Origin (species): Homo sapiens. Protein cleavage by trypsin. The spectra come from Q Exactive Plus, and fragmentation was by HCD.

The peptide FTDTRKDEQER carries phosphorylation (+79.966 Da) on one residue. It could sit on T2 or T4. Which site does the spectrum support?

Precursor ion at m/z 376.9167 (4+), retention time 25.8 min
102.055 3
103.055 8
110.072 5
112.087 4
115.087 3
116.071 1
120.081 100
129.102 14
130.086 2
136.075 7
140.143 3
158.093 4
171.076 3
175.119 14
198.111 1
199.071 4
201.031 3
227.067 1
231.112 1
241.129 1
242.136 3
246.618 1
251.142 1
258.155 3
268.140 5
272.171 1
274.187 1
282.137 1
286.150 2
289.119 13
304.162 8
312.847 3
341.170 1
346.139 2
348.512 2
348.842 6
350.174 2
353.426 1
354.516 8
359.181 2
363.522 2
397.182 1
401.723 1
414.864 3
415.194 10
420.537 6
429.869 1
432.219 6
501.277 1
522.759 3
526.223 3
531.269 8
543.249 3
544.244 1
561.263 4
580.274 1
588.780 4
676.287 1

Placement on T2 fits y8^3 at 354.516, y8^2 at 531.269 and y9^2 at 588.780; placement on T4 does not. Answer: T2 (FT[+79.9663]DTRKDEQER).

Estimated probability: 99%
Annotated peaks: 120.081 = immonium F, 175.119 = y1, 415.194 = y3-NH3, 531.269 = y8^2, 304.162 = y2, 354.516 = y8^3, 432.219 = y3, 112.087 = immonium R-NH3, 561.263 = y4, 588.780 = y9^2, 158.093 = y1-NH3, 543.249 = y4-H2O, 258.155 = TR internal, 102.055 = immonium E, 522.759 = y8-NH3^2, 286.150 = y2-H2O, 346.139 = b3-H3PO4, 231.112 = b2-H3PO4, 501.277 = DTRK internal, 580.274 = y9-NH3^2, 676.287 = y5